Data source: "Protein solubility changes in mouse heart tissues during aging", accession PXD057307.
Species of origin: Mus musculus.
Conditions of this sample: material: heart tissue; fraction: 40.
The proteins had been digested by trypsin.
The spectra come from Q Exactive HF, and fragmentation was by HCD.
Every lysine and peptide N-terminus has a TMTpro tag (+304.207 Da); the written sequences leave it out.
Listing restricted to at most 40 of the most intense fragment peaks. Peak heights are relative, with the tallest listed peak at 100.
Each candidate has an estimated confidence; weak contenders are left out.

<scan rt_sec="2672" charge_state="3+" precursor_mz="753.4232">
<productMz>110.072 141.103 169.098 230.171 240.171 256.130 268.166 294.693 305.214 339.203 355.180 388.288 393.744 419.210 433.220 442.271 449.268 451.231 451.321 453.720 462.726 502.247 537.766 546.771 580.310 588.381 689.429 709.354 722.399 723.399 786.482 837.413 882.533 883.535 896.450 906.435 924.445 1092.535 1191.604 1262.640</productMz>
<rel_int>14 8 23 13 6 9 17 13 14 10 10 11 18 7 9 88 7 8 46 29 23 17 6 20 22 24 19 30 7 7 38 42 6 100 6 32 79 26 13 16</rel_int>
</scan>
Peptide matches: {"GSMEQSPAVALPPTHK": 0.99}
Molecular formula: C87[13C]14H166N22[15N]4O29S; Precursor error: +4.1 ppm; Share of listed intensity explained: 81%; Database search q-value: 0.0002; Organism: Mus musculus; Neutral mass: 2257.248 Da; Residues whose order the peaks leave open: G1-S2, P7-A8
Interpreted peaks: imm(H) at 110.072; internal PA-CO at 141.103; internal PA at 169.098; internal SPA at 256.130; internal PAV at 268.166; y2 2+ at 294.693; cleaved tag at 305.214; internal PAVA at 339.203; y4 2+ at 393.744; internal PPTH at 433.220; y5 2+ at 442.271; b2 at 449.268; y1 at 451.321; b3 at 580.310; y2 at 588.381; y3 at 689.429; b4 at 709.354; y4 at 786.482; b5 at 837.413; y5 at 883.535; a6 at 896.450; b6-H2O at 906.435; b6 at 924.445; b8 at 1092.535; b9 at 1191.604; b10 at 1262.640